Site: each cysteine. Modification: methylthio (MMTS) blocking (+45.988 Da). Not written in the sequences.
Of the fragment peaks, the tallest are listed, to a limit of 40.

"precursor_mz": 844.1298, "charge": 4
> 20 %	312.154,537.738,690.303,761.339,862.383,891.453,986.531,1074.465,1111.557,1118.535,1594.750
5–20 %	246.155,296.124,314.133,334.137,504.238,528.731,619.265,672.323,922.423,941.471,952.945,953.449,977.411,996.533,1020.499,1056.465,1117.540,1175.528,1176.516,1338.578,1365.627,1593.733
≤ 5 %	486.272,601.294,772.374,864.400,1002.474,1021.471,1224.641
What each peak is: 246.16 is y2+, 504.24 is y4+, 619.27 is y5+, 690.30 is y6+, 761.34 is y7+, 862.38 is y8+, 977.41 is y9+, 1074.47 is y10+, 537.74 is y10++, 1338.58 is y12+, 486.27 is b5+, 601.29 is b6+, 672.32 is b7+, 922.42 is b9+, 1365.63 is b13+, 1593.73 is b15+, 952.95 is b18++, 1056.47 is y10-H2O+, 528.73 is y10-H2O++, 296.12 is int. TPD-H2O, 312.15 is int. PVD, 314.13 is int. TPD, 334.14 is int. FAD, 953.45 is b18++ isotope, 1594.75 is b15+ isotope
ID: IGPFADASYKEGEVEPVDMYTPDTAADEEAR (high, 99%)
Modifications: none | Molecular formula: C146H217N35O55S | Precursor error: -2.3 ppm | Matched intensity: 71% | Protein: Pheromone alpha factor receptor (STE2, D6VTK4) | Protein's organism: Saccharomyces cerevisiae

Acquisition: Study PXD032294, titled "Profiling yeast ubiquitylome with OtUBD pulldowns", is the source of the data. Origin (species): Saccharomyces cerevisiae. The sample: material: whole cell lysate, affinity pulldown eluate; medium: YPD; time: mid-exponential phase. The sample was digested using trypsin. These spectra were measured on Q Exactive.